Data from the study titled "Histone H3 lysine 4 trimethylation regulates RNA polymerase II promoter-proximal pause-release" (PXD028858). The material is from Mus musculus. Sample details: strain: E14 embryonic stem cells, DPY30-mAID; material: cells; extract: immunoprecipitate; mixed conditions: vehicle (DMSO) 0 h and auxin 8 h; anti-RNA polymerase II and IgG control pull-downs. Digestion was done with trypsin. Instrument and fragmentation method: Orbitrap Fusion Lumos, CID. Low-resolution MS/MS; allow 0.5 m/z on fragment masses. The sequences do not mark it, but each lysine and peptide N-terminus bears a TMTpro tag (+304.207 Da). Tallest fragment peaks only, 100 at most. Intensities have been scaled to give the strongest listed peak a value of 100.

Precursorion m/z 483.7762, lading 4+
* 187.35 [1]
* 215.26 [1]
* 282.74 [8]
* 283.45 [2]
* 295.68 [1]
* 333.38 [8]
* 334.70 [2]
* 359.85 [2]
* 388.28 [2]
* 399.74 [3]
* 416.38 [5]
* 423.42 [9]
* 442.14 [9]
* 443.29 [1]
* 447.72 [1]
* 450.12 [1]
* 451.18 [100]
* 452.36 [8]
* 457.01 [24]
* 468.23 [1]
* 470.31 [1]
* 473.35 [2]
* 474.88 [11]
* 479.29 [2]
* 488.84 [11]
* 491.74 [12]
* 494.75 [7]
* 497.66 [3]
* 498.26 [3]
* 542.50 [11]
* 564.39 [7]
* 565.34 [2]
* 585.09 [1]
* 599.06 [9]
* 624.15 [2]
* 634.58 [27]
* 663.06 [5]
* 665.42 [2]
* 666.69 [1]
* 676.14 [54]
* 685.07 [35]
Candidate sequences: {"HPEHYDLATLK": "99%"}
PTMs: only the fixed ones; Monoisotopic mass: 1931.0762 Da; Share of listed intensity explained: 63%; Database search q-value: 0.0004; Source protein: General transcription factor II-I (Gtf2i, Q9ESZ8); Protein positions: 161-171; Taxon: Mus musculus; Residues the ladder does not order: P2-D6
Peak assignments: {"y1": 451.18, "y2 2+": 282.74, "y3 2+": 333.38, "y10 3+": 497.66, "b1": 442.14, "b6 2+": 542.50, "b7 2+": 599.06, "b8 2+": 634.58, "b8 3+": 423.42, "b9 2+": 685.07, "b9 3+": 457.01, "b1 M+1": 443.29, "y1 M+1": 452.36}